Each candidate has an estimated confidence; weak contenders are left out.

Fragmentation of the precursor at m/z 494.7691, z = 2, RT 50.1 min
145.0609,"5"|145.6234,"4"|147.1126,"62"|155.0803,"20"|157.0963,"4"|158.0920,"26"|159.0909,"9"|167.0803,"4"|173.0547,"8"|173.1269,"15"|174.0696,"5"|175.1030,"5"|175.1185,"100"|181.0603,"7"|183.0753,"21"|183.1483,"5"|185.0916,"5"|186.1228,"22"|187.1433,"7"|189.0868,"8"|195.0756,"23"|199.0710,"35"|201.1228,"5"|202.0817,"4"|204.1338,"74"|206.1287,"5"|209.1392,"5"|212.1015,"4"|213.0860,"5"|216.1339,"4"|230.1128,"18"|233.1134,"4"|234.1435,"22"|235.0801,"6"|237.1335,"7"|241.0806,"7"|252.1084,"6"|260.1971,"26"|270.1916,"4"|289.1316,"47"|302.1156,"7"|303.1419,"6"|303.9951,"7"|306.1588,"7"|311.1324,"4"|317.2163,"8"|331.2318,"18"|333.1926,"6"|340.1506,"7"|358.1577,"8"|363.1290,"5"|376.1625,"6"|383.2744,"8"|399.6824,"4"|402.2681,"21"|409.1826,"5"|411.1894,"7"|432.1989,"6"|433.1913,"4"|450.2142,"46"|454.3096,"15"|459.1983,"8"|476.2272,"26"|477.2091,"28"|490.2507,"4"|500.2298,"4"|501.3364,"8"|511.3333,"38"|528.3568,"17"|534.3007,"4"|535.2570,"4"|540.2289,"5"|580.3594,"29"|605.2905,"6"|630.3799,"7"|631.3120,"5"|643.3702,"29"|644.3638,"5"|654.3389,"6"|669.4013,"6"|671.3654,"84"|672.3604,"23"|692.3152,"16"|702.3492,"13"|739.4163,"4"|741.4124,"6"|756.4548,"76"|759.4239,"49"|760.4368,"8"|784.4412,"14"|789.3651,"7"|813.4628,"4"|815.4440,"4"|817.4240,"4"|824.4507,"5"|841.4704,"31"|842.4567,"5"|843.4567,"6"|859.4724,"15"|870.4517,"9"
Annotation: 147.1126 [y1 +K], 260.1971 [y2 +L], 331.2318 [y3 +A], 402.2681 [y4 +A], 501.3364 [y5 +V], 630.3799 [y6 +E], 759.4239 [y7 +E], 230.1128 [b2 +TQ], 741.4124 [y7-H2O], 870.4517 [y8-NH3], 212.1015 [b2-H2O], 213.0860 [b2-NH3]
Likeliest peptide: TQEEVAALK
Reliability: 99%
Modified residues: none
Formula: C42H73N11O16
Precursor mass error: -0.0 ppm
Explained intensity: 16%
Bonds covered: 7 of 8
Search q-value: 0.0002
Protein's organism: Homo sapiens
Stretches of unproven order: T1-Q2

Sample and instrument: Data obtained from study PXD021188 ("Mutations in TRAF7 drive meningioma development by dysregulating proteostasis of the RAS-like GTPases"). The biological source of the sample is Homo sapiens. The sample: material: primary meningeal cells; extract: tryptic digest, total proteome. Proteolytic enzyme: trypsin. Mass spectrometer used: Q Exactive HF.